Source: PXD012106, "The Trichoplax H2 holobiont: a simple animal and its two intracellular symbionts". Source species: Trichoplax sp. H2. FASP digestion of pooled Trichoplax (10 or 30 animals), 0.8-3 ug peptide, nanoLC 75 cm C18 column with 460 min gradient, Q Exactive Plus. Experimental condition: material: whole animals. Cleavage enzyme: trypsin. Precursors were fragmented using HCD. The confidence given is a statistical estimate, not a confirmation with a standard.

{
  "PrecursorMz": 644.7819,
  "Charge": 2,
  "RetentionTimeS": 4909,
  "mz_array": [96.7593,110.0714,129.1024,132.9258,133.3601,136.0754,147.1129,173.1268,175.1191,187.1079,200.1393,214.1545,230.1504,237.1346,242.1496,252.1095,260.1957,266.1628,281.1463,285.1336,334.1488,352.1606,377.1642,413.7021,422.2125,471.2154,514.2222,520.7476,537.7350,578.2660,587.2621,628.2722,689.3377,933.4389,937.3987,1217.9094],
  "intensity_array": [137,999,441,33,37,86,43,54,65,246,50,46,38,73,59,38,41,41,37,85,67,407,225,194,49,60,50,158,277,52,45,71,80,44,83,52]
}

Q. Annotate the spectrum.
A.
  110.07 imm(H)
  187.11 a_2
  237.13 int. VH
  285.13 int. HF
  334.15 b_3-H2O
  352.16 b_3
  377.16 y_3
  514.22 y_4
  520.75 b_8²⁺
  537.74 y_8²⁺
  578.27 b_9²⁺
  587.26 y_9²⁺
  628.27 b_5
  937.40 y_7

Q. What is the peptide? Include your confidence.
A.
1. DVHFEFHKDD, secure, 99%

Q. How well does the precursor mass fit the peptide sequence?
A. m/z (calc) = 644.7833; error = -2.1 ppm.